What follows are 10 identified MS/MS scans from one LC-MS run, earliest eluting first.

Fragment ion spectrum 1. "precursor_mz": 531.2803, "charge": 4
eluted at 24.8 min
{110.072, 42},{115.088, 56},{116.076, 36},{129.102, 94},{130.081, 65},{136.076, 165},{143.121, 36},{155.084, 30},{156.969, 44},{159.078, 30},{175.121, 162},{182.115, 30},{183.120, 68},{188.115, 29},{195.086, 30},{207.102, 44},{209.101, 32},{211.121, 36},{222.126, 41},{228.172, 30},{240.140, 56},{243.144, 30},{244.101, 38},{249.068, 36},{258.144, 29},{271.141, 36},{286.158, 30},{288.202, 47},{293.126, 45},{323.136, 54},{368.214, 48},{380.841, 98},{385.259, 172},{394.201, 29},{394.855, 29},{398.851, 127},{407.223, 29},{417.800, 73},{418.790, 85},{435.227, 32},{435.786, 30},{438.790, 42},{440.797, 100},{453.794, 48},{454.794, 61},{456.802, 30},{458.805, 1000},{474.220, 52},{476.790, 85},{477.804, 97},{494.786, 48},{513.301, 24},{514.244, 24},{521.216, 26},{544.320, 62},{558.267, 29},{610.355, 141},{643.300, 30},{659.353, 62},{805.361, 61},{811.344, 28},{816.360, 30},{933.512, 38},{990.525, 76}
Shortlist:
  EKQVAYNKEHGIDPQPLR [high, 90%]
Mods: none
Matched intensity: 18%
Residues whose order the peaks leave open: E1-K2, Q3-V4, A5-D13, P14-Q15
Fragment annotation:
| m/z | ion |
|---|---|
| 175.121 | y1 |
| 288.202 | y2 |
| 385.259 | y3 |
| 610.355 | y5 |
| 258.144 | b2 |
| 243.144 | b4²⁺ |
| 110.072 | H immonium |
| 136.076 | Y immonium |

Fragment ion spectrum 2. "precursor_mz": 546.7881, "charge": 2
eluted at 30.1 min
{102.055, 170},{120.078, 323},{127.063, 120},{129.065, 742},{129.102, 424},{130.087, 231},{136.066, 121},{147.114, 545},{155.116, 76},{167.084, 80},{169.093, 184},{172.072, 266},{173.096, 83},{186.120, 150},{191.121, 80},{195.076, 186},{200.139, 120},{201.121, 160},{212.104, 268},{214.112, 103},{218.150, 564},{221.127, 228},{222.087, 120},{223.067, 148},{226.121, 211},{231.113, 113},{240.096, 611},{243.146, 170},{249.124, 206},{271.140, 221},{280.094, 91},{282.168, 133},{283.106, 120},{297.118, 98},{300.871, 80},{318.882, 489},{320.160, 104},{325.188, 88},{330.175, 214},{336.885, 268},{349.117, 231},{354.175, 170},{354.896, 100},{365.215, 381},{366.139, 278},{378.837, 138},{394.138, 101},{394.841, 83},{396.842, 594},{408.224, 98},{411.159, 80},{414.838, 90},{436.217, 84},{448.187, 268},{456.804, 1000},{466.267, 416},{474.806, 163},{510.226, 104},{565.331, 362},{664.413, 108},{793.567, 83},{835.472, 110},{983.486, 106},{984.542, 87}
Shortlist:
  EQGNVVTFAK [very high, 99%]
Mods: none
Matched intensity: 37%
Residues whose order the peaks leave open: E1-Q2, G3-N4
Fragment annotation:
| m/z | ion |
|---|---|
| 147.114 | y1 |
| 218.150 | y2 |
| 365.215 | y3 |
| 466.267 | y4 |
| 565.331 | y5 |
| 664.413 | y6 |
| 835.472 | y8 |
| 129.102 | y1-H2O |
| 130.087 | y1-NH3 |
| 200.139 | y2-H2O |
| 201.121 | y2-NH3 |
| 240.096 | b2-H2O |
| 297.118 | b3-H2O |
| 411.159 | b4-H2O |
| 510.226 | b5-H2O |
| 102.055 | a1 |
| 271.140 | internal GNV |
| 320.160 | internal TFA |
| 120.078 | F immonium |

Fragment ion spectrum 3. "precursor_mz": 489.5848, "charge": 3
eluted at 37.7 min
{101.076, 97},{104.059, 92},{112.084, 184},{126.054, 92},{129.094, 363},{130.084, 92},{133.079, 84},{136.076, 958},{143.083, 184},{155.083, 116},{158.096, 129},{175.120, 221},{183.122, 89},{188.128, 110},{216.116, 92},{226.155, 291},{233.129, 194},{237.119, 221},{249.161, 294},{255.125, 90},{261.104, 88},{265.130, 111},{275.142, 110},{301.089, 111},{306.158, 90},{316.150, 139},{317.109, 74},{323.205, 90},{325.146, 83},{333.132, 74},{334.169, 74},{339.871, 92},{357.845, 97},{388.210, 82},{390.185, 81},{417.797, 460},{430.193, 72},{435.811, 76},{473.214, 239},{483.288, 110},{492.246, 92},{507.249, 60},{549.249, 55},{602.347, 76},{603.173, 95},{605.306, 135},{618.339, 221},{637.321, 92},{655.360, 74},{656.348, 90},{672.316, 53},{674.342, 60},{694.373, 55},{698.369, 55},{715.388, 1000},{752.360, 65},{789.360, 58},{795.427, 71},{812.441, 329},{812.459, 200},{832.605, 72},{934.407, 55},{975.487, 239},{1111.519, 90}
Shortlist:
  NTYIYPPKPSMR [very high, 99%]
Mods: none
Matched intensity: 35%
Residues whose order the peaks leave open: N1-I4, K8-S10
Fragment annotation:
| m/z | ion |
|---|---|
| 175.120 | y1 |
| 306.158 | y2 |
| 618.339 | y5 |
| 715.388 | y6 |
| 812.441 | y7 |
| 492.246 | b4 |
| 752.360 | b6 |
| 473.214 | y4-NH3 |
| 698.369 | y6-NH3 |
| 795.427 | y7-NH3 |
| 323.205 | internal PPK |
| 136.076 | Y immonium |

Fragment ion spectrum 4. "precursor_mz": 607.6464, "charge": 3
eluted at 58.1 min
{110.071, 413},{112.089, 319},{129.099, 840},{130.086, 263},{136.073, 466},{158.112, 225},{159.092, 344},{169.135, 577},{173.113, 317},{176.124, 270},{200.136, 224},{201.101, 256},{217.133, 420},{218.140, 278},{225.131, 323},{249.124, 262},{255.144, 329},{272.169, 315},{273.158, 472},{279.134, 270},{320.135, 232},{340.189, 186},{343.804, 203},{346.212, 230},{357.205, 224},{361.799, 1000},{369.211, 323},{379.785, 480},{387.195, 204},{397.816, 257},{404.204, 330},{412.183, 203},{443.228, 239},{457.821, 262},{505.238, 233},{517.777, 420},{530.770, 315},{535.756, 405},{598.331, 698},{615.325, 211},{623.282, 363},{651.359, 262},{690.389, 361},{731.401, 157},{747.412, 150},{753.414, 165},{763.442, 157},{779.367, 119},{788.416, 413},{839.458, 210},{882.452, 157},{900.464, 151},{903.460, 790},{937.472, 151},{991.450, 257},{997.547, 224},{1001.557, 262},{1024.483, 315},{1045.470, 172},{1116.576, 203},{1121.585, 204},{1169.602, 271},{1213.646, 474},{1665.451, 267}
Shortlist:
  IMFEALGGVDGKGEAGAAK [high, 90%]
Mods: none
Matched intensity: 16%
Residues whose order the peaks leave open: I1-A5, G7-V9, K12-A15, G16-K19
Fragment annotation:
| m/z | ion |
|---|---|
| 346.212 | y4 |
| 731.401 | y8 |
| 788.416 | y9 |
| 903.460 | y10 |
| 1116.576 | y13 |
| 615.325 | y14²⁺ |
| 130.086 | y1-NH3 |
| 357.205 | y8-H2O²⁺ |
| 443.228 | y10-H2O²⁺ |
| 900.464 | b9-H2O |
| 217.133 | a2 |

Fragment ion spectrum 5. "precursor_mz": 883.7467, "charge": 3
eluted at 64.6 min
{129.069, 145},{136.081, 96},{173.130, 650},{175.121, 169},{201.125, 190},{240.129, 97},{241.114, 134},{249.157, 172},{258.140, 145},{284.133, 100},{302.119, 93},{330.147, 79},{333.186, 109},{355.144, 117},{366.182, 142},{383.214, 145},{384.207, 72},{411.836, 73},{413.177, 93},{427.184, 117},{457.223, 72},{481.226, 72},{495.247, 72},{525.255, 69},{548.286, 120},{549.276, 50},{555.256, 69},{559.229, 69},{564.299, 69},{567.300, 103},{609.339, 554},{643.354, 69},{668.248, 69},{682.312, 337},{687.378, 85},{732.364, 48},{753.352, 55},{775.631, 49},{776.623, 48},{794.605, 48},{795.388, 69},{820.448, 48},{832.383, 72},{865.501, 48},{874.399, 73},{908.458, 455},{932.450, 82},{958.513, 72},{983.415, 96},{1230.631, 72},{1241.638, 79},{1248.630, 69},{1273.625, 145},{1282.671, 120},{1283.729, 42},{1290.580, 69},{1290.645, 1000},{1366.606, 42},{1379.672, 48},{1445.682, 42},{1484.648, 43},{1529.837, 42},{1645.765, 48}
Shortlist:
  SLGADDVESIAEGDPERPSDLYGTR [high, 90%]
Mods: none
Matched intensity: 45%
Residues whose order the peaks leave open: S1-L2, A4-D6, V7-D14, P15-R17, P18-D20, L21-Y22, G23-T24
Fragment annotation:
| m/z | ion |
|---|---|
| 175.121 | y1 |
| 333.186 | y3 |
| 609.339 | y5 |
| 908.458 | y8 |
| 1290.645 | y11 |
| 201.125 | b2 |
| 258.140 | b3 |
| 559.229 | b6 |
| 1273.625 | y11-NH3 |
| 1445.682 | y13-NH3 |
| 1645.765 | y15-NH3 |
| 173.130 | a2 |

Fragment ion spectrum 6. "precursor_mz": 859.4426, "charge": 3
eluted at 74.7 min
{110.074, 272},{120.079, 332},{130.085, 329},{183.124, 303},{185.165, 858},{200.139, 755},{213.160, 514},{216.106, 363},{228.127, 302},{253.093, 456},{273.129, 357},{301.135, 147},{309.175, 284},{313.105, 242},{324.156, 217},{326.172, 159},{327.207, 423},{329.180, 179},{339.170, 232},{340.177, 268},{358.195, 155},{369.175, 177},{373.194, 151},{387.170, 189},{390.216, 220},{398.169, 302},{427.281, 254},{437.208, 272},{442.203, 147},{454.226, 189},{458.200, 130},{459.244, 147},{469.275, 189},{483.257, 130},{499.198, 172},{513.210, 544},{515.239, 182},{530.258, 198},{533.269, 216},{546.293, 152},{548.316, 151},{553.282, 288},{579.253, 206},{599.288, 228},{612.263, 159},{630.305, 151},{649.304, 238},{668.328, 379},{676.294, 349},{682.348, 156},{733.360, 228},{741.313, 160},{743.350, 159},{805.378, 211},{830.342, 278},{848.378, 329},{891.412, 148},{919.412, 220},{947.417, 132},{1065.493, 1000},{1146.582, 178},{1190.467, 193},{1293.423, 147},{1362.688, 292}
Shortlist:
  VINIGTNLFQNPTVPYHDYTAAK [high, 90%]
Mods: none
Matched intensity: 35%
Residues whose order the peaks leave open: V1-I2, I4-N11, P12-V14, P15-Y16, D18-K23
Fragment annotation:
| m/z | ion |
|---|---|
| 668.328 | y6 |
| 805.378 | y7 |
| 1065.493 | y9 |
| 1362.688 | y12 |
| 213.160 | b2 |
| 327.207 | b3 |
| 130.085 | y1-NH3 |
| 200.139 | y2-H2O |
| 185.165 | a2 |
| 513.210 | internal PYHD |
| 110.074 | H immonium |
| 120.079 | F immonium |

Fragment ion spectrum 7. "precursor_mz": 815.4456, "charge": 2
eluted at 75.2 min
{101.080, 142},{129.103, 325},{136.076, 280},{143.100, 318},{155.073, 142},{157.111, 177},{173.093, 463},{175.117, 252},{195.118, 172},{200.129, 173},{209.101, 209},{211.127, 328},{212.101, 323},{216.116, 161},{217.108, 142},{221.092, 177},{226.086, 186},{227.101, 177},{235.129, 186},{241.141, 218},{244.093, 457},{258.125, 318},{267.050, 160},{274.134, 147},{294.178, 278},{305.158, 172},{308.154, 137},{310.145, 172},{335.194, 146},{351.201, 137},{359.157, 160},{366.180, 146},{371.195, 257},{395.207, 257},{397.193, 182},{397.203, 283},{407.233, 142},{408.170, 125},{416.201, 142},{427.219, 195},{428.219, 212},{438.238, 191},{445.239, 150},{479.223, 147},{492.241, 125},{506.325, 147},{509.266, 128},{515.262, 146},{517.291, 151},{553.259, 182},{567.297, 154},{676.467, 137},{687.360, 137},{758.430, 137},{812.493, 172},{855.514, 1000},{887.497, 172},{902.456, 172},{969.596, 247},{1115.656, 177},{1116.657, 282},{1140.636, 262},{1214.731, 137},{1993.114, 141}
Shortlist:
  TADQVFIPLTVGGGVR [high, 90%]
Mods: none
Matched intensity: 18%
Residues whose order the peaks leave open: T1-A2, D3-Q4, F6-I7, P8-V15
Fragment annotation:
| m/z | ion |
|---|---|
| 175.117 | y1 |
| 855.514 | y9 |
| 1115.656 | y11 |
| 1214.731 | y12 |
| 173.093 | b2 |
| 157.111 | y1-H2O |
| 428.219 | y5-NH3 |

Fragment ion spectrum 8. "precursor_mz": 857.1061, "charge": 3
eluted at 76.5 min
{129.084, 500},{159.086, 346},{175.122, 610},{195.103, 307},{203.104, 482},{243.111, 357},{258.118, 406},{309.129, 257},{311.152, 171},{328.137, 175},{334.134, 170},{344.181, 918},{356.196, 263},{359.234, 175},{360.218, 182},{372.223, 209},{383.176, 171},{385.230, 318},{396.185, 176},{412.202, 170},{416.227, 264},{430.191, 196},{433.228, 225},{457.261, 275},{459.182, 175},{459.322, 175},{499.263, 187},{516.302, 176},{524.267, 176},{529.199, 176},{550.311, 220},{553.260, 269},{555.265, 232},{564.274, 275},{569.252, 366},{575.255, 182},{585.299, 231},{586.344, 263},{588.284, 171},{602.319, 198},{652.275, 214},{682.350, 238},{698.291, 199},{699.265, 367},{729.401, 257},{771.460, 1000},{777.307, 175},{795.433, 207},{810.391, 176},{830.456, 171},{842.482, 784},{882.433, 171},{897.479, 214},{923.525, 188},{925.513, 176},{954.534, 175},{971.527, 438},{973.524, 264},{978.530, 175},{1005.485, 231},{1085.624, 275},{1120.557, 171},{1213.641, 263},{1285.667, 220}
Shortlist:
  TELIQNESQEIAELEAGQQVALR [high, 90%]
Mods: none
Matched intensity: 32%
Residues whose order the peaks leave open: T1-L3, Q5-A12, E13-L14, G17-V20, A21-L22
Fragment annotation:
| m/z | ion |
|---|---|
| 175.122 | y1 |
| 359.234 | y3 |
| 771.460 | y7 |
| 842.482 | y8 |
| 971.527 | y9 |
| 1213.641 | y11 |
| 344.181 | b3 |
| 457.261 | b4 |
| 682.350 | b6-NH3 |
| 810.391 | b7-H2O |
| 203.104 | a2 |
| 459.182 | internal QNES |

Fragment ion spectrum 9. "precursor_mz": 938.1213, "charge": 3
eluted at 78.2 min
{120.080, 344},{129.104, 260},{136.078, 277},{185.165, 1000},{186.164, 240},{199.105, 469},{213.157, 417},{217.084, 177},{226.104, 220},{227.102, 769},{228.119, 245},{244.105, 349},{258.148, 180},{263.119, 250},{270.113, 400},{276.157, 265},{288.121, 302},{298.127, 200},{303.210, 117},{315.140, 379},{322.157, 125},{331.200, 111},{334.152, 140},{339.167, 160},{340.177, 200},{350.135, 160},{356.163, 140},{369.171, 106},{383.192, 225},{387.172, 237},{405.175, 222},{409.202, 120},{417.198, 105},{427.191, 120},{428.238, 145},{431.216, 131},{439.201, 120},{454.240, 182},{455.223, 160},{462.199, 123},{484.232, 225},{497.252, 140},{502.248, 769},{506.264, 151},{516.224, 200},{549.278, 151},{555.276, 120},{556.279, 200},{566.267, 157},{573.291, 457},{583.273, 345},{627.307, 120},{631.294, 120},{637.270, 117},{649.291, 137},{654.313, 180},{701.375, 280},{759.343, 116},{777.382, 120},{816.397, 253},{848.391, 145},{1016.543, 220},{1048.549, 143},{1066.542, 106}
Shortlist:
  VLADTYPELNEAFAFDSIDKAPEEK [high, 90%]
Mods: none
Matched intensity: 37%
Residues whose order the peaks leave open: V1-L2, A3-D16, S17-I18, P22-E23, E24-K25
Fragment annotation:
| m/z | ion |
|---|---|
| 276.157 | y2 |
| 502.248 | y4 |
| 573.291 | y5 |
| 701.375 | y6 |
| 816.397 | y7 |
| 1016.543 | y9 |
| 213.157 | b2 |
| 258.148 | y2-H2O |
| 484.232 | y4-H2O |
| 555.276 | y5-H2O |
| 631.294 | y11-NH3²⁺ |
| 185.165 | a2 |
| 350.135 | internal FDS |
| 462.199 | internal NEAF |
| 583.273 | internal PELNE |
| 120.080 | F immonium |
| 136.078 | Y immonium |

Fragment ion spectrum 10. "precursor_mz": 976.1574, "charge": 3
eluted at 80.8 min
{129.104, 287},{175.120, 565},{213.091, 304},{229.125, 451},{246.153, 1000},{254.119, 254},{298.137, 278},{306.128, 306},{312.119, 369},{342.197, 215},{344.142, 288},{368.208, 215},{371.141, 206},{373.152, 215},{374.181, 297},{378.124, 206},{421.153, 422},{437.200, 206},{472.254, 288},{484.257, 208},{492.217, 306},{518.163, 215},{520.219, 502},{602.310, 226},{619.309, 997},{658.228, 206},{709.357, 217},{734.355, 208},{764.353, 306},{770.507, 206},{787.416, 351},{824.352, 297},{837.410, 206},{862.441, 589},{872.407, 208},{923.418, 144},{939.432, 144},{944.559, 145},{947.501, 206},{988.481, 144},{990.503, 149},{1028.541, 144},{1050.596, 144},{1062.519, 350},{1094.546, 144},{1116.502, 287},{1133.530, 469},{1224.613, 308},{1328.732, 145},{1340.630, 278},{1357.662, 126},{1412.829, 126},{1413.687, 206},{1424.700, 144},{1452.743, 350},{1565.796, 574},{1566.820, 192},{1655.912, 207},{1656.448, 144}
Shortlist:
  QGHDVLGTDLDPILIDYAKQDFPEAR [high, 90%]
Mods: none
Matched intensity: 36%
Residues whose order the peaks leave open: Q1-D9, L10-I13, L14-D16, Y17-A18, K19-Q20, P23-E24
Fragment annotation:
| m/z | ion |
|---|---|
| 175.120 | y1 |
| 246.153 | y2 |
| 472.254 | y4 |
| 619.309 | y5 |
| 734.355 | y6 |
| 990.503 | y8 |
| 1224.613 | y10 |
| 1565.796 | y13 |
| 923.418 | b9 |
| 229.125 | y2-NH3 |
| 421.153 | b4-NH3 |
| 520.219 | b5-NH3 |
| 1133.530 | b11-H2O |

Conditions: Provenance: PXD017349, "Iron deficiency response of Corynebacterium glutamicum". Sample from Corynebacterium glutamicum ATCC 13032. The study examines how the soil bacterium Corynebacterium glutamicum adjusts its proteome to iron limitation during growth in glucose minimal medium. Wild-type cells were grown with regular (36 µM) or low (1 µM) iron in biological triplicates, with technical replicates, and harvested in late exponential phase. They were analysed by shotgun nanoLC-MS/MS and SWATH-MS quantification. Recorded for this sample: strain: ATCC 13032; genotype: wild type; material: cells; medium: glucose minimal medium; time: late exponential phase; treatment: regular iron; dose: 36 µM iron. Digestion enzyme: trypsin. MS instrument: TripleTOF 6600.